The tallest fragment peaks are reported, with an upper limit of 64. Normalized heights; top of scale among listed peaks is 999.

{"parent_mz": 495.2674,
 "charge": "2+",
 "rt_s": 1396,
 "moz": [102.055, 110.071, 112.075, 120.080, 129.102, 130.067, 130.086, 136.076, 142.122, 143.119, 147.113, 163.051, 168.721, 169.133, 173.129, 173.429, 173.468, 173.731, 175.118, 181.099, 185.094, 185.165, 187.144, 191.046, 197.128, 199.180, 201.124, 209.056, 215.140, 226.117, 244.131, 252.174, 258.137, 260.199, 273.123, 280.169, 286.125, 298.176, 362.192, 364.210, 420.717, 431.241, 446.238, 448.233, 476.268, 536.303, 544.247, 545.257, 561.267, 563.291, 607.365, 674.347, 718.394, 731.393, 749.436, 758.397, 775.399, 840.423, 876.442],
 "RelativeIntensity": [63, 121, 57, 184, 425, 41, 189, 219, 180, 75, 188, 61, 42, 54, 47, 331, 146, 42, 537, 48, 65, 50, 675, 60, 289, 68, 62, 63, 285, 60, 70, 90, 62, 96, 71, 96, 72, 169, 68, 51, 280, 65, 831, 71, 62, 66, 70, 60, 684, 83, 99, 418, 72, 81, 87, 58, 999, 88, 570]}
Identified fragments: 175.118 [y1], 446.238 [y4], 561.267 [y5], 674.347 [y6], 775.399 [y7], 876.442 [y8], 215.140 [b2], 273.123 [y2-17], 197.128 [b2-18], 298.176 [b3-18], 187.144 [a2]
Candidates:
#1 ITTLDGVDR	99%
Error: +1.3 ppm | Bond coverage: 6 of 8 | Source protein: Phenylalanine--tRNA ligase beta subunit (pheT, Q8RHB5) | Neutral mass: 988.520 Da

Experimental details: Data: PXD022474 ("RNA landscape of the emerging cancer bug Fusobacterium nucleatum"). Organism of origin: Fusobacterium nucleatum subsp. nucleatum ATCC 23726. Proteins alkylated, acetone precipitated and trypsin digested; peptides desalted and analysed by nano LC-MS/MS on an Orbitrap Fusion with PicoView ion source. The sample: strain: ATCC 23726. The peptides result from digestion with trypsin. Spectra from Orbitrap Fusion, fragmentation method HCD.